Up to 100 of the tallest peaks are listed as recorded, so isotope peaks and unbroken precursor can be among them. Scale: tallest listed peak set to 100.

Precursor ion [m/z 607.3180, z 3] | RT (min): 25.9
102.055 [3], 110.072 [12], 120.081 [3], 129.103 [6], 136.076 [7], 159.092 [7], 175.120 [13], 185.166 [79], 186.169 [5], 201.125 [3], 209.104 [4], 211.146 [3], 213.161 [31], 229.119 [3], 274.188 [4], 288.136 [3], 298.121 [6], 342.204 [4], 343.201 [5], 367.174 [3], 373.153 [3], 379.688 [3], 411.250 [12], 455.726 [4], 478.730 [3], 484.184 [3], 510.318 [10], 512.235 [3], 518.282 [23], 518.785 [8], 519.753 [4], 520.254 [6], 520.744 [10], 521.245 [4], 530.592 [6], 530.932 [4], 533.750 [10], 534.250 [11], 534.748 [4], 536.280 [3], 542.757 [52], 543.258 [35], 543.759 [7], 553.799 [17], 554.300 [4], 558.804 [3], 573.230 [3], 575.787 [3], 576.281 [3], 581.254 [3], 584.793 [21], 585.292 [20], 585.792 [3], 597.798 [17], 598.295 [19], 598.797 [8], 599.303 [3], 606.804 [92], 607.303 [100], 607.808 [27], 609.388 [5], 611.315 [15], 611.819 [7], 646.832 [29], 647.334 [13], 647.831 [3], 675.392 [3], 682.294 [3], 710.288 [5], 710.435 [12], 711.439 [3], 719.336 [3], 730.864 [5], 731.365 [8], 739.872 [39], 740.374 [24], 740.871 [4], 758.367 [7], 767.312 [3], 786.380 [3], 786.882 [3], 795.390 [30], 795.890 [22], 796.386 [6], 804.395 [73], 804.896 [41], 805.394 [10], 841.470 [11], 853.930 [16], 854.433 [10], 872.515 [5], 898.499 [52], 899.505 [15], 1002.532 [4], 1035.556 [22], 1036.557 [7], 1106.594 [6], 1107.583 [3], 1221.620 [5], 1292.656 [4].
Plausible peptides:
  LVEWADAHGMTVVHVR (secure)
Modified residues: none | Calculated monoisotopic mass: 1818.9199 Da | Intensity explained: 56% | Backbone bonds with an ion: 15 of 15 | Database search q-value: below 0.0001
Annotated peaks:
immonium E	102.055
immonium H	110.072
immonium W	159.092
y1	175.120
a2	185.166
a2 iso1	186.169
int. TV	201.125
int. AH	209.104
b2	213.161
int. VE	229.119
y2	274.188
b3	342.204
int. WAD	373.153
y3	411.250
y4	510.318
y9++	518.282
y9++ iso1	518.785
y10++	553.799
y10++ iso1	554.300
y5	609.388
y11++	611.315
y11++ iso1	611.819
y12++	646.832
y12++ iso1	647.334
y12++ iso2	647.831
y6	710.435
y6 iso1	711.439
y13-H2O++	730.864
y13-NH3++	731.365
y13++	739.872
y13++ iso1	740.374
y13++ iso2	740.871
y14-H2O++	795.390
y14-H2O++ iso1	795.890
y14-H2O++ iso2	796.386
y14++	804.395
y14++ iso1	804.896
y14++ iso2	805.394
y7	841.470
y15++	853.930
y15++ iso1	854.433
y8	898.499
y8 iso1	899.505
y9	1035.556
y9 iso1	1036.557
y10	1106.594
y11	1221.620
y12	1292.656

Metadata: Species in the dataset: Nitratidesulfovibrio vulgaris str. Hildenborough and Methanococcus maripaludis S2. The sample: material: whole cells; medium: CCMA medium, anaerobic, 37 °C; time: stationary phase. Digestion: trypsin. The peptide ions were fragmented by HCD; the mass spectrometer was Orbitrap Exploris 480.